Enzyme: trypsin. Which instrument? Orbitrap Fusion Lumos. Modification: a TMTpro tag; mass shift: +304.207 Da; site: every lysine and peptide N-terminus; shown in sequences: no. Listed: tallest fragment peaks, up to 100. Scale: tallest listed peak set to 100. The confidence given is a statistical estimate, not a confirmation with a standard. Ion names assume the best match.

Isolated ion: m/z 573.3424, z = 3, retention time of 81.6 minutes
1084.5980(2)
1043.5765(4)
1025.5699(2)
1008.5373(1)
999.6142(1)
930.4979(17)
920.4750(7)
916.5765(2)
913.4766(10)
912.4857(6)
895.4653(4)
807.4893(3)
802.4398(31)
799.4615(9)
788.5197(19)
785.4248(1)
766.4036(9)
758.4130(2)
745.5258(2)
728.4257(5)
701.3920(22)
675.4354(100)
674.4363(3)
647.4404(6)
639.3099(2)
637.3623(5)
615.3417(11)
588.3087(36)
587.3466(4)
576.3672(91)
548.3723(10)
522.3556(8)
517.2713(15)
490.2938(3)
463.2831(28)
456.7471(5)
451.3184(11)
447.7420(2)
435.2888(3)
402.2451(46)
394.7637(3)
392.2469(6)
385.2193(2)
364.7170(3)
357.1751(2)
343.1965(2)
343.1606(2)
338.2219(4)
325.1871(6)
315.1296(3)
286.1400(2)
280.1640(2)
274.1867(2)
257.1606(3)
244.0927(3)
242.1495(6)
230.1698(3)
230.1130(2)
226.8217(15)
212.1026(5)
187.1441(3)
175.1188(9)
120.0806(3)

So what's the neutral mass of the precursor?
It comes to 1717.005 Da, via (m/z − 1.00728) × 3.

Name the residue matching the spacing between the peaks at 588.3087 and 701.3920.
Delta = 113.0833; match: leucine or isoleucine (L/I) (residue mass 113.0841).

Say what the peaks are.
175.1188 → y1
212.1026 → QT-H2O internal
230.1130 → QT internal
242.1495 → IQ internal
244.0927 → AN[+0.9840]G internal
257.1606 → y2-NH3
274.1867 → y2
315.1296 → AN[+0.9840]GA internal
325.1871 → IQT-H2O internal
343.1606 → N[+0.9840]GAV internal
343.1965 → IQT internal
357.1751 → LAN[+0.9840]G internal
385.2193 → y4-NH3
392.2469 → b1
402.2451 → y4
435.2888 → a2
456.7471 → y9-H2O²⁺
463.2831 → b2
517.2713 → y5
548.3723 → a3
576.3672 → b3
588.3087 → y6
647.4404 → a4
675.4354 → b4
701.3920 → y7
788.5197 → b5
802.4398 → y8
912.4857 → y9-H2O
913.4766 → y9-NH3
916.5765 → b6
930.4979 → y9
999.6142 → b7-H2O
1025.5699 → y10-H2O
1043.5765 → y10

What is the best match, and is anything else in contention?
SALVIQTLAN[+0.9840]GAVR
P(correct): 0.99
Lower-ranked matches: nothing close

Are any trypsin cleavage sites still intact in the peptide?
Zero.

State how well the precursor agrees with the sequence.
Theoretical m/z = 573.3426, thus error = -0.3 ppm.

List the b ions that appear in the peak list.
b1, b2, b3, b4, b5 and b6.